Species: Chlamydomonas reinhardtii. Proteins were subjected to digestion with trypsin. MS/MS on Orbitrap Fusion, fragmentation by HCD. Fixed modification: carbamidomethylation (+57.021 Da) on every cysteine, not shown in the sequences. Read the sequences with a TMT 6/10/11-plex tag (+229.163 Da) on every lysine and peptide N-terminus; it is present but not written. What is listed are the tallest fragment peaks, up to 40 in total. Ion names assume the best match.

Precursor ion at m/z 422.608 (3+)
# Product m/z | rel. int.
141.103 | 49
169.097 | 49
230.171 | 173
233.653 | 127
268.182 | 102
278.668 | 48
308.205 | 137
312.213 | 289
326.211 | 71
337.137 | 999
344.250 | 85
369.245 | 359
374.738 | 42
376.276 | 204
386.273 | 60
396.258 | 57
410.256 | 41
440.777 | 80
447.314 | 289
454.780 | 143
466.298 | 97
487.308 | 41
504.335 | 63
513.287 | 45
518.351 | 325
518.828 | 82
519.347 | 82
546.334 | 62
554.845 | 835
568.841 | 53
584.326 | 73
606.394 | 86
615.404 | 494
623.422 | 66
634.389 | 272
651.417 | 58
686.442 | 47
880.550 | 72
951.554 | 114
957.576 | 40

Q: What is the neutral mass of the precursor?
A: Neutral mass = 3 × (m/z − 1.00728) = 1264.802 Da.

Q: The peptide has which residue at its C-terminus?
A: Lysine, written K.

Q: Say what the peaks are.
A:
230.171  whole tag
233.653  b2-NH3²⁺
308.205  y4²⁺
326.211  b4²⁺
374.738  b5²⁺
376.276  y1
386.273  b1
410.256  b6²⁺
440.777  y7²⁺
447.314  y2
466.298  b2-NH3
518.351  y3
615.404  y4
623.422  a4
634.389  b4-NH3
651.417  b4
686.442  y5
880.550  y7

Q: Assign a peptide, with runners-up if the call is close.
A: RPPAPAAK - near certain

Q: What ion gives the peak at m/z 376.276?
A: m/z 376.276 corresponds to y1, i.e. the last residue (K), charge 1+.

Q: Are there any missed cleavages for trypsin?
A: Count: 0.

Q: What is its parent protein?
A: Sodium/potassium exporting P-type ATPase 1 (CHLRE_09g410050v5, A0A2K3DFK1), residues 667 to 674.